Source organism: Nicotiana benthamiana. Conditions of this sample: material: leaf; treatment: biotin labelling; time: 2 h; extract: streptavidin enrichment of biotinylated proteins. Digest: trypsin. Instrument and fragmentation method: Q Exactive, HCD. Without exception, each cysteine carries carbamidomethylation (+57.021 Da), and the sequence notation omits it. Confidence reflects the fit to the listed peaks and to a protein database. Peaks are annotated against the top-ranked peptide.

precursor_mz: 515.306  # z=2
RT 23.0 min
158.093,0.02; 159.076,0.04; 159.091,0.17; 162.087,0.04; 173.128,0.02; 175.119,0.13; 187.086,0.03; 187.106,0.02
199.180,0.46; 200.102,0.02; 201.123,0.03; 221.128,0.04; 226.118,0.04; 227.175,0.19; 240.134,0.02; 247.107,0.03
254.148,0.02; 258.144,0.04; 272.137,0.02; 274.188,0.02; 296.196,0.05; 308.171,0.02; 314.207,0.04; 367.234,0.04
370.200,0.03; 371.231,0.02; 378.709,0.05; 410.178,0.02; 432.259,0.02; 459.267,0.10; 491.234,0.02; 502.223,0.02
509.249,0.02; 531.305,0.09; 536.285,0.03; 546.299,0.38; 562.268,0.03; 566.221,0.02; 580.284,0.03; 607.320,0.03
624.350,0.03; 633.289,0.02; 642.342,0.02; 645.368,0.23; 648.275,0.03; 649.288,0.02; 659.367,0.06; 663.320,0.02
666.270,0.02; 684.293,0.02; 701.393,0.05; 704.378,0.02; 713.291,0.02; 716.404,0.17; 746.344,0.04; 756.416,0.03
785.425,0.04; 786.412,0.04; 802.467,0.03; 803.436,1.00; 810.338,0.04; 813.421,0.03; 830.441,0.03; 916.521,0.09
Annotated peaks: 175.119 [y1 +R], 459.267 [y4 +GLN], 546.299 [y5 +S], 645.368 [y6 +V], 716.404 [y7 +A], 803.436 [y8 +S], 916.521 [y9 +L], 227.175 [b2 +LL], 314.207 [b3 +S], 158.093 [y1-NH3], 272.137 [y2-NH3], 785.425 [y8-H2O], 786.412 [y8-NH3], 296.196 [b3-H2O], 367.234 [b4-H2O], 199.180 [a2], 159.076 [SA internal], 173.128 [LS-CO internal], 187.106 [VS internal], 201.123 [LS internal], 240.134 [SAV-H2O internal], 258.144 [SAV internal], 371.231 [LSAV internal]
Possible sequences:
1. LLSAVSGLNR (confidence 0.99)
Elemental formula: C44H80N14O14
Calculated monoisotopic mass: 1028.5978 Da
Explained intensity: 69%
Cleavages seen: 7 of 9
Neutral mass: 1028.597 Da
Order taken from the database: G7-N9